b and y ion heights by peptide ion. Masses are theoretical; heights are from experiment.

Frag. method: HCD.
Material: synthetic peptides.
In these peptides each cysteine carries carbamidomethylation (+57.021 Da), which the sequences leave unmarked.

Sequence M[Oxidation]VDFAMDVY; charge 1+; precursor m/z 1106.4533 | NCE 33
#1 [247.111:35] b2
#2 [362.138:100] b3
#3 [509.206:23] b4
#4 [580.244:30] b5
#5 [826.311:20] b7

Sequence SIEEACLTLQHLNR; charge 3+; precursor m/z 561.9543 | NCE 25
#1 [201.123:20] b2
#2 [289.162:3] y2
#3 [330.166:3] b3
#4 [390.727:1] y6^2
#5 [402.246:3] y3
#6 [441.251:4] y7^2
#7 [497.793:5] y8^2
#8 [539.305:6] y4
#9 [577.809:12] y9^2
#10 [613.327:19] y10^2
#11 [667.363:4] y5
#12 [677.848:24] y11^2
#13 [742.370:100] y12^2
#14 [780.448:4] y6
#15 [881.495:7] y7
#16 [994.579:2] y8

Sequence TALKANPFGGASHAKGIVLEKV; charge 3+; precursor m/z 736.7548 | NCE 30
#1 [118.086:11] y1
#2 [173.092:58] b2
#3 [246.181:84] y2
#4 [286.176:23] b3
#5 [348.706:12] b7^2
#6 [375.224:28] y3
#7 [414.271:14] b4
#8 [485.308:36] b5
#9 [488.308:21] y4
#10 [599.351:53] b6
#11 [626.825:19] b13^2
#12 [726.391:27] b15^2
#13 [805.457:87] y16^2
#14 [811.444:19] b17^2
#15 [860.978:28] b18^2
#16 [862.478:53] y17^2
#17 [885.577:20] y8
#18 [897.997:93] y18^2
#19 [917.520:44] b19^2
#20 [962.044:35] y19^2
#21 [982.042:100] b20^2
#22 [1018.586:22] y20^2

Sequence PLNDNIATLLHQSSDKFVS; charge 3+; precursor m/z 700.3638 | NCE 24
#1 [106.050:7] y1
#2 [205.118:32] y2
#3 [211.144:91] b2
#4 [325.187:25] b3
#5 [352.187:12] y3
#6 [440.214:31] b4
#7 [449.219:2] y8^2
#8 [480.282:8] y4
#9 [517.749:39] y9^2
#10 [554.257:8] b5
#11 [574.291:10] y10^2
#12 [601.830:43] b11^2
#13 [630.833:7] y11^2
#14 [665.859:34] b12^2
#15 [667.341:19] b6
#16 [681.357:35] y12^2
#17 [709.375:13] b13^2
#18 [716.875:45] y13^2
#19 [738.378:5] b7
#20 [769.373:20] y7
#21 [773.417:10] y14^2
#22 [810.405:26] b15^2
#23 [830.439:18] y15^2
#24 [839.426:4] b8
#25 [874.452:39] b16^2
#26 [887.952:15] y16^2
#27 [897.431:10] y8
#28 [944.974:100] y17^2
#29 [947.987:27] b17^2
#30 [952.510:5] b9
#31 [997.521:5] b18^2
#32 [1001.516:25] y18^2
#33 [1034.490:10] y9
#34 [1065.594:7] b10
#35 [1147.574:3] y10
#36 [1202.653:1] b11
#37 [1361.706:1] y12

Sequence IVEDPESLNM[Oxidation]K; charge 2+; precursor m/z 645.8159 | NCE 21
#1 [147.113:2] y1
#2 [213.160:88] b2
#3 [294.148:3] y2
#4 [342.202:20] b3
#5 [408.191:11] y3
#6 [417.705:13] y7^2
#7 [457.229:36] b4
#8 [475.218:3] y8^2
#9 [521.275:3] y4
#10 [539.740:20] y9^2
#11 [554.282:1] b5
#12 [589.274:15] y10^2
#13 [608.307:9] y5
#14 [683.325:4] b6
#15 [737.350:3] y6
#16 [834.403:62] y7
#17 [883.441:5] b8
#18 [949.430:37] y8
#19 [997.484:1] b9
#20 [1078.472:100] y9
#21 [1144.519:1] b10
#22 [1177.541:7] y10

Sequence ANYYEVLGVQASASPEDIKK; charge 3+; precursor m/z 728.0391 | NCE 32
#1 [147.113:10] y1
#2 [186.087:100] b2
#3 [275.208:16] y2
#4 [349.151:37] b3
#5 [365.211:4] y6^2
#6 [388.292:16] y3
#7 [408.727:4] y7^2
#8 [503.319:8] y4
#9 [512.214:2] b4
#10 [523.280:1] y10^2
#11 [587.309:8] y11^2
#12 [632.361:1] y5
#13 [636.843:5] y12^2
#14 [641.257:4] b5
#15 [665.354:20] y13^2
#16 [721.896:33] y14^2
#17 [729.414:46] y6
#18 [740.325:5] b6
#19 [771.430:18] y15^2
#20 [816.446:37] y7
#21 [835.952:23] y16^2
#22 [853.409:2] b7
#23 [887.483:27] y8
#24 [910.430:4] b8
#25 [917.483:20] y17^2
#26 [974.515:51] y9
#27 [999.015:7] y18^2
#28 [1009.499:2] b9
#29 [1045.552:56] y10
#30 [1137.557:2] b10
#31 [1173.611:31] y11
#32 [1272.679:9] y12
#33 [1329.701:37] y13
#34 [1442.785:9] y14
#35 [1541.853:2] y15

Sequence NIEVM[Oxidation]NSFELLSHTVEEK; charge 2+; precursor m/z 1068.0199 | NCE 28
#1 [228.134:30] b2
#2 [276.155:26] y2
#3 [357.177:100] b3
#4 [605.314:38] y5
#5 [742.373:40] y6
#6 [829.405:88] y7
#7 [889.935:43] y15^2
#8 [942.489:44] y8
#9 [954.456:94] y16^2
#10 [1418.716:32] y12
#11 [1679.795:34] y14

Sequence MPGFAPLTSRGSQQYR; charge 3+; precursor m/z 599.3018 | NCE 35
#1 [175.119:32] y1
#2 [229.101:1] b2
#3 [286.122:4] b3
#4 [338.182:3] y2
#5 [433.190:1] b4
#6 [541.771:6] y9^2
#7 [594.299:1] y4
#8 [598.313:4] y10^2
#9 [646.839:73] y11^2
#10 [682.357:36] y12^2
#11 [714.364:3] b7
#12 [738.353:4] y6
#13 [755.892:27] y13^2
#14 [784.402:100] y14^2
#15 [832.929:53] y15^2

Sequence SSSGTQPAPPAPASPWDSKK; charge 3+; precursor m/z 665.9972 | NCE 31
#1 [147.113:5] y1
#2 [175.071:3] b2
#3 [275.208:1] y2
#4 [362.240:6] y3
#5 [380.703:3] y6^2
#6 [424.219:1] y7^2
#7 [477.267:3] y4
#8 [508.264:23] y9^2
#9 [543.783:1] y10^2
#10 [548.231:2] b6
#11 [592.309:4] y11^2
#12 [640.835:100] y12^2
#13 [645.284:2] b7
#14 [676.354:2] y13^2
#15 [716.321:8] b8
#16 [724.880:8] y14^2
#17 [760.399:13] y6
#18 [813.374:3] b9
#19 [847.431:9] y7
#20 [918.468:7] y8
#21 [981.464:4] b11
#22 [1015.521:28] y9
#23 [1086.558:4] y10
#24 [1183.611:14] y11
#25 [1280.663:16] y12

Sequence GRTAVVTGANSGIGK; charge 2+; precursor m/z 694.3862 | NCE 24
#1 [147.113:13] y1
#2 [204.134:76] y2
#3 [214.130:7] b2
#4 [317.218:9] y3
#5 [374.240:10] y4
#6 [461.272:12] y5
#7 [485.283:21] b5
#8 [536.281:7] b12^2
#9 [575.315:7] y6
#10 [584.352:36] b6
#11 [592.823:9] b13^2
#12 [685.399:100] b7
#13 [804.421:29] y9
#14 [903.489:7] y10
#15 [927.501:24] b10
#16 [1071.554:41] b12
#17 [1184.638:81] b13
#18 [1241.660:27] b14

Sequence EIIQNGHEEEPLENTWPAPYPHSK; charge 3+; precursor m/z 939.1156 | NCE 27
#1 [243.134:6] b2
#2 [448.735:14] y8^2
#3 [468.257:20] y4
#4 [541.775:5] y9^2
#5 [728.373:30] y6
#6 [799.410:8] y7
#7 [816.879:7] b14^2
#8 [867.402:16] b15^2
#9 [896.462:100] y8
#10 [1082.542:10] y9
#11 [1179.528:15] b10
#12 [1297.632:5] y11
#13 [1518.707:7] b13

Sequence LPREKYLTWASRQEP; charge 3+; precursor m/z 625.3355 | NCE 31
#1 [116.071:44] y1
#2 [245.113:7] y2
#3 [394.227:32] b6^2
#4 [437.214:11] y7^2
#5 [450.769:24] b7^2
#6 [501.293:24] b8^2
#7 [594.332:13] b9^2
#8 [616.305:58] y5
#9 [624.383:15] b5
#10 [687.342:100] y6
#11 [787.446:29] b6
#12 [815.447:12] b13^2
#13 [873.421:78] y7
#14 [879.968:35] b14^2
#15 [880.958:30] y14^2
#16 [900.530:17] b7
#17 [974.469:57] y8

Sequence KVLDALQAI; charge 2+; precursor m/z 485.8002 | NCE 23
#1 [132.102:63] y1
#2 [203.139:100] y2
#3 [228.171:3] b2
#4 [264.163:1] b5^2
#5 [320.705:12] b6^2
#6 [331.198:14] y3
#7 [341.255:11] b3
#8 [384.734:58] b7^2
#9 [420.253:43] b8^2
#10 [444.282:4] y4
#11 [456.282:6] b4
#12 [515.319:1] y5
#13 [527.319:17] b5
#14 [630.346:1] y6
#15 [640.403:29] b6
#16 [743.430:1] y7
#17 [768.461:61] b7
#18 [839.499:46] b8